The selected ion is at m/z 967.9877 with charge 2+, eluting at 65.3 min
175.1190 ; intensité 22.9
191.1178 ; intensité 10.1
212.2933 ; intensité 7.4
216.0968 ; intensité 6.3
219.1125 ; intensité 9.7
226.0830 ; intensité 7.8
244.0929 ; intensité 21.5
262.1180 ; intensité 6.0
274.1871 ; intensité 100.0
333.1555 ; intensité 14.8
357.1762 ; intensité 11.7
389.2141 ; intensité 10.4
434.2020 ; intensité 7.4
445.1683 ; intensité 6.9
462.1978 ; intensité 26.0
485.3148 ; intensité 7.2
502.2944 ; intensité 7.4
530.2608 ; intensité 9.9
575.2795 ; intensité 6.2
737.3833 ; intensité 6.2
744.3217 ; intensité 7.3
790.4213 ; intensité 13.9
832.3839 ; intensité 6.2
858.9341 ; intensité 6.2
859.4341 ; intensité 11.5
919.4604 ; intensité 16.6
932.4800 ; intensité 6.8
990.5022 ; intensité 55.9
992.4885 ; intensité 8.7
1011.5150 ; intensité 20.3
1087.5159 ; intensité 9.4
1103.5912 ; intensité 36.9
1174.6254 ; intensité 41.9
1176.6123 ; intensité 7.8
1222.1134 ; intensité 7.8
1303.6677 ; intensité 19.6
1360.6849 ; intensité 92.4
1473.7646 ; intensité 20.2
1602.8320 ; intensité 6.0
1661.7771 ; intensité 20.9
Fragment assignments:
y1	175.1190
y2	274.1871
y3	389.2141
y4	502.2944
y6	790.4213
y7	919.4604
y8	990.5022
y9	1103.5912
y10	1174.6254
y11	1303.6677
y12	1360.6849
y13	1473.7646
y13++	737.3833
y14	1602.8320
y15++	858.9341
b2	219.1125
b3	333.1555
b4	462.1978
b5	575.2795
b8	832.3839
b15	1661.7771
b4-NH3	445.1683
b7-NH3	744.3217
a2	191.1178
a4	434.2020
internal NE-CO	216.0968
internal NE-H2O	226.0830
internal NE	244.0929
internal FN	262.1180
internal NEL	357.1762
y15++ isotope	859.4341
Rank 1: AFNELGEALAEC(cam)KLDVR (near certain)
Modified residues: carbamidomethylation on C12 | Chemical formula: C83H135N23O28S | Precursor mass error: +2.1 ppm | Intensity explained: 88%

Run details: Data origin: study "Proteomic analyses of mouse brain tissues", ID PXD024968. Species of origin: Mus musculus. Tissue proteins run briefly into an SDS-PAGE gel, single band excised, trypsin digested; label-free shotgun LC-MS/MS on a Q Exactive HF; Mascot search against mouse SwissProt. Digestion protease: trypsin. For these measurements the instrument was Q Exactive HF and fragmentation was done by HCD.